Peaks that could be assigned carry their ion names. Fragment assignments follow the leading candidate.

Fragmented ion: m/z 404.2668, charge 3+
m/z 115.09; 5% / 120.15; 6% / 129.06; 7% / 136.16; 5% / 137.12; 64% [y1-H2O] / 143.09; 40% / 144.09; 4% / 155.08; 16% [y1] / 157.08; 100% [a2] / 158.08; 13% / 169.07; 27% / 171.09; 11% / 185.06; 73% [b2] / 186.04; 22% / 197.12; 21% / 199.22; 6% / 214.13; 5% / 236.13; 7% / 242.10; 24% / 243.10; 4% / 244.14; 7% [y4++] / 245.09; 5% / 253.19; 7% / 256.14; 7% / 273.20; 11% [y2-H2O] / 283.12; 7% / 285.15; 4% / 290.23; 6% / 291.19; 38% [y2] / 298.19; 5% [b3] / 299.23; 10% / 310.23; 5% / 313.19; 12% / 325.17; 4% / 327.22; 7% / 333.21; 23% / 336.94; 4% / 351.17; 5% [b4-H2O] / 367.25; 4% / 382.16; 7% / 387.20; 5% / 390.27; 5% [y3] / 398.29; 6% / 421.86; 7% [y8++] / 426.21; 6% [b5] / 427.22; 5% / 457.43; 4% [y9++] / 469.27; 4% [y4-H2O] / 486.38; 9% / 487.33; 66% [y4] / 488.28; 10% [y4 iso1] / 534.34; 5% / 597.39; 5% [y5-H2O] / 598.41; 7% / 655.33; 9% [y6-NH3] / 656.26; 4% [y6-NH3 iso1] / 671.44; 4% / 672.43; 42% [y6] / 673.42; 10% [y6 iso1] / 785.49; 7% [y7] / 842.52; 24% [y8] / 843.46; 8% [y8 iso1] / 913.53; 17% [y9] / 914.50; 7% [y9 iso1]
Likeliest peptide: LALAGIGQPVK(+8.01)K(+8.01), very strong
Modified residues: a heavy SILAC label on K11 and a heavy SILAC label on K12; Formula: C43[13C]12H99N11[15N]4O14; Precursor mass error: +0.5 ppm; Cleavages seen: 9 of 11; Protein's organism: Homo sapiens

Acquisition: Taxon: Homo sapiens. Spectrometer: Orbitrap Fusion. The fragment scans are low resolution (about ±0.5 m/z).